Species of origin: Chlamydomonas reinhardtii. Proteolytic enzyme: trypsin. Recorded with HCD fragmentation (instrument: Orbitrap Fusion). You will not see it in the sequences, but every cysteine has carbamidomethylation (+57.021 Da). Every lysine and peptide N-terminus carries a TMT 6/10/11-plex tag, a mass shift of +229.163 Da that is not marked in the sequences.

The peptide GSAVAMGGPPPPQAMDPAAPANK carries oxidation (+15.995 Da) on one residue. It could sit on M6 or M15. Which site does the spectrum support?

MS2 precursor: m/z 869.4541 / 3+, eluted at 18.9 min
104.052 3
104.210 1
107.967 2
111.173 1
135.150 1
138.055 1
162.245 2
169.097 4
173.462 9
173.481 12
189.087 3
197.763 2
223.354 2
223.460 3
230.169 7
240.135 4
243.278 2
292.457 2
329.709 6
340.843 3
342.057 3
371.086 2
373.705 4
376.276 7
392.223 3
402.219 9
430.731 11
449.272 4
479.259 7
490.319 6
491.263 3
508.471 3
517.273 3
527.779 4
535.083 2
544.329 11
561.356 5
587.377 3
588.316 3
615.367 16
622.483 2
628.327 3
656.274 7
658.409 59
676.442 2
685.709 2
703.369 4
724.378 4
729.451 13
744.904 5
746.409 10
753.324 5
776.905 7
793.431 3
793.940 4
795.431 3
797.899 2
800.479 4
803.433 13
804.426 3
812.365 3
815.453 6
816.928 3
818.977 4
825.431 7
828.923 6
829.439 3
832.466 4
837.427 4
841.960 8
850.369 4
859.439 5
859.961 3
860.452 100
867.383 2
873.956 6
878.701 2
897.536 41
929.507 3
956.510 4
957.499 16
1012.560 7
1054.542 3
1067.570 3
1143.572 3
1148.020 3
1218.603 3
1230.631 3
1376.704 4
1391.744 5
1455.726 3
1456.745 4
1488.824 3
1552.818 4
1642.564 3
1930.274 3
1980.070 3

When tested against b7 at 803.433, b8 at 860.452 and b9 at 957.499, the placement at M15 holds and the placement at M6 does not. Modified at M15: GSAVAMGGPPPPQAM[Oxidation]DPAAPANK.

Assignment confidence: 0.99
Identified fragments:
- y1, 376.276
- y2, 490.319
- y3, 561.356
- y4, 658.409
- y4++, 329.709
- y5, 729.451
- y6, 800.479
- y7, 897.536
- y7++, 449.272
- y8, 1012.560
- y10, 1230.631
- y13, 1552.818
- y13++, 776.905
- y14++, 825.431
- y15++, 873.956
- b4, 544.329
- b5, 615.367
- b6, 746.409
- b7, 803.433
- b8, 860.452
- b9, 957.499
- b10, 1054.542
- b13, 1376.704
- y12-CH4SO, 1391.744
- y13-CH4SO++, 744.904
- y14-CH4SO++, 793.431
- y14-NH3++, 816.928
- y15-CH4SO++, 841.960
- a9, 929.507
- int PA, 169.097
- int PAA, 240.135
- int PPPQA, 491.263
- int PPPPQ, 517.273
- int PPPPQA, 588.316
- int PPQAM[Oxidation]D, 656.274
- immonium M, 104.052
- intact tag, 230.169